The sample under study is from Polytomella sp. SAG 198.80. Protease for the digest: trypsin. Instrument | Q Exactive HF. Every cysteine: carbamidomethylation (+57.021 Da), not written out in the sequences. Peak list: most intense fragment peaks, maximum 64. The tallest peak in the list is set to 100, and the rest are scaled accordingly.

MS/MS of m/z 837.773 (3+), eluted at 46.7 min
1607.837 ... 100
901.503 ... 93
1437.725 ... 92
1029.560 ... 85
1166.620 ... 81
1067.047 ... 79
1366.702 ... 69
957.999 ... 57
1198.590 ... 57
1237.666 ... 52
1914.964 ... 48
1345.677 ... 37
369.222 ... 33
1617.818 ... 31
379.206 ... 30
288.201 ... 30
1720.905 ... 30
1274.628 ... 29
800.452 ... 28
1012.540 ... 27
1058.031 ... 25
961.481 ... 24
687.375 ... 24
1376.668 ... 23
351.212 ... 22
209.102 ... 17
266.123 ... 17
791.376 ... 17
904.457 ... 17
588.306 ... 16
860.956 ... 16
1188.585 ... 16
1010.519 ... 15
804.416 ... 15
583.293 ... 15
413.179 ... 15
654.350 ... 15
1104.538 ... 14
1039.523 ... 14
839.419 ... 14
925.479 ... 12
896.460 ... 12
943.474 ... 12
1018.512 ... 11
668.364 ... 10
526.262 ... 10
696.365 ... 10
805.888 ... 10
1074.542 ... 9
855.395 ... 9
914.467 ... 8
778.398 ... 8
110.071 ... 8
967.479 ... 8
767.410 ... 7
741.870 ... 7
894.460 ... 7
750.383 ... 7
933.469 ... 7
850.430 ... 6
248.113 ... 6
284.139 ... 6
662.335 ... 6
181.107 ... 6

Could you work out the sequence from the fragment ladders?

Precursor: m/z 837.773; charge: 3+; neutral mass: 2510.297 Da.

y series, C-terminal end first, starting from the mass of water plus a proton (19.018):
y2 288.201: +269.183 = possibly L/I + R (order not shown)
y 588.306: +300.105 = possibly H + Y, or N + W (order not shown)
y 687.375: +99.069 = V
y 800.452: +113.077 = L/I
y 901.503: +101.051 = T
y 1029.560: +128.057 = Q
y 1166.620: +137.060 = H
y 1237.666: +71.046 = A
y 1366.702: +129.036 = E
y 1437.725: +71.023 = A
y 1607.837: +170.112 = possibly A + V, or G + L/I (order not shown)
y 1720.905: +113.068 = L/I
Last y -> MH+ (whole peptide): 790.40 = an open gap

b ladder from the N-terminus, baseline proton = 1.007:
b2 209.102: +208.095 = possibly A + H (order not shown)
b3 266.123: +57.021 = G
b4 379.206: +113.083 = L/I
b6 662.335: +283.129 = possibly P + W (order not shown)
b7 791.376: +129.041 = E
b8 904.457: +113.081 = L/I
b9 961.481: +57.024 = G
b 1274.628: +313.147 = an open gap
b 1345.677: +71.049 = A

Across the two ladders, b 961.481 to the complement of y 1437.725: 113.11 = L/I

From these steps alone: {208.095}GL{283.129}ELGLAEAHQTLV{300.105}{269.183}. Read L as L or I.

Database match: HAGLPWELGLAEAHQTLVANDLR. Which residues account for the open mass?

Gap 208.095 -> HA (208.096)
Gap 283.129 -> PW (283.132)
Gap 300.105 -> AND (300.107)
Gap 269.183 -> LR (269.185)
The peptide's calculated mass is 2510.303 Da.

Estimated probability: 0.99
Annotation: 110.07 [imm H], 181.11 [a2], 209.10 [b2], 248.11 [b3-H2O], 266.12 [b3], 284.14 [int PW], 288.20 [y2], 351.21 [a4], 379.21 [b4], 413.18 [int PWE], 526.26 [int LPWE], 588.31 [y5], 662.34 [b6], 687.38 [y6], 696.37 [int PWELGL], 741.87 [b14++], 767.41 [y14-NH3++], 791.38 [b7], 800.45 [y7], 804.42 [y15++], 805.89 [b15++], 860.96 [y16++], 901.50 [y8], 904.46 [b8], 925.48 [y17++], 943.47 [b9-H2O], 961.48 [b9], 1012.54 [y9-NH3], 1018.51 [y18++], 1029.56 [y9], 1058.03 [y19-H2O++], 1067.05 [y19++], 1166.62 [y10], 1237.67 [y11], 1274.63 [b12], 1345.68 [b13], 1366.70 [y12], 1437.73 [y13], 1607.84 [y15], 1720.91 [y16]